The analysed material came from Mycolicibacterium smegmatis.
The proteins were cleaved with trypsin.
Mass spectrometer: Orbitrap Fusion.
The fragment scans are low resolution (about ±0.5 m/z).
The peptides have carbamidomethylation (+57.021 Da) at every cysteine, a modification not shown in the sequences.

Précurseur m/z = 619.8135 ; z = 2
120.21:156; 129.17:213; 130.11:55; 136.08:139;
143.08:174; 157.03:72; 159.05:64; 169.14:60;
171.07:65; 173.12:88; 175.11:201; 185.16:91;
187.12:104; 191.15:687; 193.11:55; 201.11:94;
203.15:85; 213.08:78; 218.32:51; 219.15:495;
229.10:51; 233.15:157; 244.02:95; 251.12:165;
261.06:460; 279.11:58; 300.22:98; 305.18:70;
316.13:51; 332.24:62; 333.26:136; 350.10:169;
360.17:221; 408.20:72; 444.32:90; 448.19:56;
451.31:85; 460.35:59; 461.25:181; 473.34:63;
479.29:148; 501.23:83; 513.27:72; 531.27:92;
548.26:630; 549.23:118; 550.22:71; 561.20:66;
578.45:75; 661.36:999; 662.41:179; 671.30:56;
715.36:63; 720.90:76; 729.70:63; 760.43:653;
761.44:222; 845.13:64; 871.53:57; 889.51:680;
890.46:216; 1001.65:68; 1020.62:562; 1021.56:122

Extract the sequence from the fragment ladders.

The neutral mass calculated from the precursor m/z 619.8135 and charge 2+ is 1237.612 Da.

y series from the C-terminal end, starting value H2O + H+ (19.018):
y1 175.11: +156.09 = R
y3 333.26: +158.15 = a mass that would fit A + S, or G + T
y4 461.25: +127.99 = K/Q
y5 548.26: +87.01 = S
y6 661.36: +113.10 = L/I
y7 760.43: +99.07 = V
y8 889.51: +129.08 = E
y9 1020.62: +131.11 = M
Difference between MH+ and the last y ion: 218.00 = a mass that would fit A + F, or A + M(+15.99), or M + S

With a proton (1.007) as the starting point, the b ladder from the N-terminus reads:
b2 219.15: +218.14 = a mass that would fit A + F, or A + M(+15.99), or M + S
b3 350.10: +130.95 = M
b4 479.29: +129.19 = E

From these steps alone: <218.14>MEVLS(K/Q)<158.15>R. I and L are not distinguished.

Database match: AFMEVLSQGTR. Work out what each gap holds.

The gap of 218.14 is AF, calculated 218.106.
The gap of 158.15 is GT, calculated 158.069.
Whole peptide: calculated 1237.613 Da, measured 1237.612.

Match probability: 99%
Peak labels: 120.21 = immonium F, 157.03 = y1-H2O, 175.11 = y1, 191.15 = a2, 201.11 = b2-H2O, 219.15 = b2, 316.13 = y3-NH3, 332.24 = b3-H2O, 333.26 = y3, 350.10 = b3, 461.25 = y4, 479.29 = b4, 531.27 = y5-NH3, 548.26 = y5, 549.23 = y5 13C, 561.20 = b5-NH3, 661.36 = y6, 662.41 = y6 13C, 760.43 = y7, 761.44 = y7 13C, 871.53 = y8-H2O, 889.51 = y8, 890.46 = y8 13C, 1020.62 = y9, 1021.56 = y9 13C